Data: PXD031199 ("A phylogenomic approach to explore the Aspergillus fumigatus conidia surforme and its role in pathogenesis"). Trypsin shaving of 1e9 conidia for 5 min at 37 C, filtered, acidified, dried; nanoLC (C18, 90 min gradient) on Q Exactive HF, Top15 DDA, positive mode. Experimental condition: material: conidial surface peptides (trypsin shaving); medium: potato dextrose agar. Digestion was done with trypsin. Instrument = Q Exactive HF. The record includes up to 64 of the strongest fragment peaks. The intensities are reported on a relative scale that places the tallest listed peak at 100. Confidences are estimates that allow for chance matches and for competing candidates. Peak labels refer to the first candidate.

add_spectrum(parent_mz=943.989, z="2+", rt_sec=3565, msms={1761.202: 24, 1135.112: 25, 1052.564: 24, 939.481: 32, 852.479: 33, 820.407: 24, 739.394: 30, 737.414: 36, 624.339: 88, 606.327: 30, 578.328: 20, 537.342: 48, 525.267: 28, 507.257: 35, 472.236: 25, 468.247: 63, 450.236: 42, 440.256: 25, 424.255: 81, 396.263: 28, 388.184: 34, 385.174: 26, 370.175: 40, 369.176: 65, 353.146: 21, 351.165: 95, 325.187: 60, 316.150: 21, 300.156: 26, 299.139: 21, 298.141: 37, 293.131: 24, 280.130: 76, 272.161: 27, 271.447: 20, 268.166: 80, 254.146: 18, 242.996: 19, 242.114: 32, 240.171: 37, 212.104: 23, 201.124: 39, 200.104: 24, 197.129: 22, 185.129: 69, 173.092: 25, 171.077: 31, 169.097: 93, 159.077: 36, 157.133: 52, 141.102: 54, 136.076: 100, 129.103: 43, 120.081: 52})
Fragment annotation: b4-H2O (351.165), b7 (624.339), int. PAVGV (424.255), int. PAV (268.166), b3-H2O (280.130), b4 (369.176), b5 (468.247), int. PAVG (325.187), int. PAVGVI (537.342), b5-H2O (450.236), b3 (298.141), b8 (737.414), y2-H2O (159.077), b6-H2O (507.257), int. SAQT (388.184), b10 (939.481), b7-H2O (606.327), b6 (525.267), y3-H2O (272.161), a2 (173.092), b11 (1052.564), int. ISD (316.150)
Peptide matches: {"EAPAVGVISDISAQTSALAS": 0.90}
Mods: none; Chemical formula: C80H135N21O31; Bonds covered: 8 of 19; Order taken from the database: E1-P3, S9-D10, S12-S20